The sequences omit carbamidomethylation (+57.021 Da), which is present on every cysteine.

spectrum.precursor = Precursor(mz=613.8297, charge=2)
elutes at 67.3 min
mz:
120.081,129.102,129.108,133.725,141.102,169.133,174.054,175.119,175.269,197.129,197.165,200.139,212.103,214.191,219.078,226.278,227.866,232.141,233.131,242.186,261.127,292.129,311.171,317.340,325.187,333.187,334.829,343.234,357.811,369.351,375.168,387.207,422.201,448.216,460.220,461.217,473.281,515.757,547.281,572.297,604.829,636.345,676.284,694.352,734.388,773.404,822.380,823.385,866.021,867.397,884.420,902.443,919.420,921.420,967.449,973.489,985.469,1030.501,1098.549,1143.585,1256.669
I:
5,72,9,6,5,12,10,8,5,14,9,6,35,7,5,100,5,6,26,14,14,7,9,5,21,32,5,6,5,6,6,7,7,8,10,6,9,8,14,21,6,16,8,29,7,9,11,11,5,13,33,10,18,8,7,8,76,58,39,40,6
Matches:
- KLTW[Trp->Kynurenin]FVDTGR, 0.90
Mods: oxidation to kynurenine on W4
Formula: C56H87N15O16
Intensity explained: 31%
Bonds covered: 9 of 9
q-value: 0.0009
From protein: glutamate--tRNA ligase (CHLRE_11g467547v5, A8JF35)
Position in protein: 479-488
Neutral mass: 1225.645 Da
Peak assignments: 985.47 y8 | 1098.55 y9 | 884.42 y7 | 333.19 y3 | 694.35 y6 | 547.28 y5 | 242.19 b2 | 867.40 y7-NH3 | 175.12 y1 | 448.22 y4 | 967.45 y8-H2O | 214.19 a2 | 343.23 b3 | 604.83 precursor-H2O²⁺ | 232.14 y2 | 120.08 imm F

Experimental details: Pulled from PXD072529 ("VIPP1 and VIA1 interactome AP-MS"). The study's record names Synechocystis sp. PCC 6803 and Chlamydomonas reinhardtii. Sample details: extract: co-immunoprecipitation eluate, in-gel trypsin digest. Cleavage enzyme: trypsin. Acquired with HCD fragmentation.